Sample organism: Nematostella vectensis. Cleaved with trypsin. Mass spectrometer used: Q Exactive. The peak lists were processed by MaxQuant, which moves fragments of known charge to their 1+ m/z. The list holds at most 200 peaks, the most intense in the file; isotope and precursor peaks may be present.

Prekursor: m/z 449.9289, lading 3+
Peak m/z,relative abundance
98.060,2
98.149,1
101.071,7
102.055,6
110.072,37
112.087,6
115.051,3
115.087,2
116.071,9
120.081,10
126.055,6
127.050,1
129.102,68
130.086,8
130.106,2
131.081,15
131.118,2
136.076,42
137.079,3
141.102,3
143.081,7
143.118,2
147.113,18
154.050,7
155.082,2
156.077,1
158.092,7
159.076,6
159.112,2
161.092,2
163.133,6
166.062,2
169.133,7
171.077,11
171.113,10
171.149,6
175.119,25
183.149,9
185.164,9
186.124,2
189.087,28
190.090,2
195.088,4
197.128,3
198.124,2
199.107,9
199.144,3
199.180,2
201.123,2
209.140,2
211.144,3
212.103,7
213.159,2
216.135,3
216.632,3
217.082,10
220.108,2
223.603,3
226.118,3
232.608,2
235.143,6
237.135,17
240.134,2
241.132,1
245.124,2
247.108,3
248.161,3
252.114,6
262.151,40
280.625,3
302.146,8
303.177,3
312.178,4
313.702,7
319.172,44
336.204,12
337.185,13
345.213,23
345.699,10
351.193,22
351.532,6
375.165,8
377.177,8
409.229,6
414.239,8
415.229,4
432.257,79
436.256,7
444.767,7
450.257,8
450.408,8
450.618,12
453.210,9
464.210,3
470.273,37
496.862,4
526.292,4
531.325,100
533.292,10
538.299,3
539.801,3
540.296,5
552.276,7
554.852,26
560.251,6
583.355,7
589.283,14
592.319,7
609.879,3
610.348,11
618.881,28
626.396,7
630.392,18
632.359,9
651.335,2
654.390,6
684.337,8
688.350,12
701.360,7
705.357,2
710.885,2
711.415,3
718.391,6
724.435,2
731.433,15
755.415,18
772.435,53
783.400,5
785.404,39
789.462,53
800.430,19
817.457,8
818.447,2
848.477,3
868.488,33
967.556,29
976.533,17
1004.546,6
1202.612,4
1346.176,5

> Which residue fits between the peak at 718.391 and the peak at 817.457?
The observed gap, 99.066, agrees with the residue mass of valine (V), 99.068.

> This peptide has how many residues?
It has 12 residues.

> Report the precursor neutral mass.
Neutral mass = 3 × (m/z − 1.00728) = 1346.765 Da.

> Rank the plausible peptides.
KSKPNYVVIGSR
Confidence: very high

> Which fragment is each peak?
* 175.119 = y1
* 262.151 = y2
* 319.172 = y3
* 432.257 = y4
* 216.632 = y4²⁺
* 531.325 = y5
* 630.392 = y6
* 1004.546 = y9
* 610.348 = y11²⁺
* 216.135 = b2
* 718.391 = b6
* 817.457 = b7
* 409.229 = b7²⁺
* 158.092 = y1-NH3
* 245.124 = y2-NH3
* 302.146 = y3-NH3
* 415.229 = y4-NH3
* 198.124 = b2-H2O
* 199.107 = b2-NH3
* 538.299 = b5-NH3
* 701.360 = b6-NH3
* 800.430 = b7-NH3
* 789.462 = a7
* 375.165 = internal-PNY
* 112.087 = imm(R-NH3)
* 136.076 = imm(Y)
* 137.079 = imm(Y)+i

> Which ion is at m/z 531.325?
m/z 531.325 represents y5, namely the last 5 residues (VIGSR), charge 1+.